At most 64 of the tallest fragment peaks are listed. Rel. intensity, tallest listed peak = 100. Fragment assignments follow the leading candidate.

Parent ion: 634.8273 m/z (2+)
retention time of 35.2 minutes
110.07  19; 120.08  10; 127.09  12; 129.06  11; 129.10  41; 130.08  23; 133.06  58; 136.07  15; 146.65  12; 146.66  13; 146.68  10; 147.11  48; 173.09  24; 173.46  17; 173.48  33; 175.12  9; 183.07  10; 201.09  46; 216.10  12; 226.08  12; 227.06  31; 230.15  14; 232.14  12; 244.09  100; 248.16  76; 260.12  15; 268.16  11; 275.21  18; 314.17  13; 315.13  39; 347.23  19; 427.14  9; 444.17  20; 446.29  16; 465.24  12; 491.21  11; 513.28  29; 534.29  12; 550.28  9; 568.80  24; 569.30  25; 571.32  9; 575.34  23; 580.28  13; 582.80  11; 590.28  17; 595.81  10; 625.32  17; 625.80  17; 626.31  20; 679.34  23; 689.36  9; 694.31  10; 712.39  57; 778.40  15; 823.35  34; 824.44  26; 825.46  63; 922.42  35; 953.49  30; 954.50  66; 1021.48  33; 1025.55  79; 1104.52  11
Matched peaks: 147.11: y1 +K; 248.16: y2 +T; 347.23: y3 +V; 446.29: y4 +V; 575.34: y5 +E; 712.39: y6 +H; 1025.55: y9 +AEL; 513.28: y9^2+; 244.09: b2 +DQ; 315.13: b3 +A; 444.17: b4 +E; 694.31: b6 +LH; 823.35: b7 +E; 922.42: b8 +V; 1021.48: b9 +V; 129.10: y1-H2O; 130.08: y1-NH3; 230.15: y2-H2O; 568.80: y10-NH3^2+; 226.08: b2-H2O; 227.06: b2-NH3; 427.14: b4-NH3; 1104.52: b10-H2O; 216.10: a2; 626.31: precursor-NH3^2+; 173.09: AE-CO internal; 183.07: AE-H2O internal; 201.09: AE internal; 314.17: AEL internal; 465.24: HEVV internal; 110.07: imm(H); 569.30: y10-NH3^2+ isotope
Peptide: DQAELHEVVTK [near certain]
Modified residues: none
Calculated mass: 1267.6408 Da
Error: -0.6 ppm
Matched intensity: 61%
Cleavages seen: 9 of 10
Protein: Carboxypeptidase A1 (ROHU_007429, A0A498NX28)
Position in protein: 291-301
Precursor neutral mass: 1267.640 Da
Order not fixed by the main ion series: D1-Q2

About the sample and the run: The biological material was derived from Labeo rohita. Sample details: material: intestine tissue; treatment: vehicle (PBS injection); time: 48 hours post infection. The sample was digested using trypsin. Instrument and fragmentation method: Orbitrap Fusion, HCD.